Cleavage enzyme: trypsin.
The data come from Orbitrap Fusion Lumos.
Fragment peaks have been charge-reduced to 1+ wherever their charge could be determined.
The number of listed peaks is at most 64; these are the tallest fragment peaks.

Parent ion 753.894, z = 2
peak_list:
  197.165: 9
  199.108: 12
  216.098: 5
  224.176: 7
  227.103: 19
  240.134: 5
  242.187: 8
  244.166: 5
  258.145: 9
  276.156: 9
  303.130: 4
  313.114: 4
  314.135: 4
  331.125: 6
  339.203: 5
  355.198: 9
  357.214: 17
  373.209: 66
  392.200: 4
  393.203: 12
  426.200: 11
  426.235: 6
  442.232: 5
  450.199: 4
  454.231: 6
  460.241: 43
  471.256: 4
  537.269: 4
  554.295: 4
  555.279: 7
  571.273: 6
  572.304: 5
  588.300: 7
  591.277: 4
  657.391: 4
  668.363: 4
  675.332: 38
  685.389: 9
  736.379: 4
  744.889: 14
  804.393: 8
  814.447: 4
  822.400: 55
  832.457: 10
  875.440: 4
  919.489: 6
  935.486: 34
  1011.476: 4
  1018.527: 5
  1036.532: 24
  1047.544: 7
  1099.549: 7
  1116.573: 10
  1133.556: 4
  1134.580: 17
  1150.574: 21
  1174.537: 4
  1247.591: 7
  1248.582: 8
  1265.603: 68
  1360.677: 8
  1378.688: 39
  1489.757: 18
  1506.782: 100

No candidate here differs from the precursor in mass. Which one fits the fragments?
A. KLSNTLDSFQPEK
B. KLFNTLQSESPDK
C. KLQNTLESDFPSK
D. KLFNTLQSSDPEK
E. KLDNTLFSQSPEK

E: KLDNTLFSQSPEK. Matched ions (b and y): 8 for A, 4 for B, 4 for C, 7 for D and 21 for E.

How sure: near certain
Assignments: y2 +EK = 276.156, y3 +P = 373.209, y4 +S = 460.241, y5 +Q = 588.300, y6 +S = 675.332, y7 +F = 822.400, y8 +L = 935.486, y9 +T = 1036.532, y10 +N = 1150.574, y11 +D = 1265.603, y12 +L = 1378.688, b2 +KL = 242.187, b3 +D = 357.214, b4 +N = 471.256, b5 +T = 572.304, b6 +L = 685.389, b7 +F = 832.457, b8 +S = 919.489, b9 +Q = 1047.544, b10 +S = 1134.580, b12 +PE = 1360.677, y2-H2O = 258.145, y3-H2O = 355.198, y4-H2O = 442.232, y5-NH3 = 571.273, y7-H2O = 804.393, y9-H2O = 1018.527, y10-NH3 = 1133.556, y11-H2O = 1247.591, y11-NH3 = 1248.582, b2-H2O = 224.176, b3-H2O = 339.203, b4-NH3 = 454.231, b5-H2O = 554.295, b5-NH3 = 555.279, b6-NH3 = 668.363, b7-H2O = 814.447, b10-H2O = 1116.573, a6 = 657.391, prec-H2O++ = 744.889, prec = 1506.782, internal-PE-CO = 199.108, internal-NT = 216.098, internal-PE = 227.103, internal-SQS = 303.130, internal-DNT-H2O = 313.114, internal-SPE = 314.135, internal-DNT = 331.125, internal-FSQS = 450.199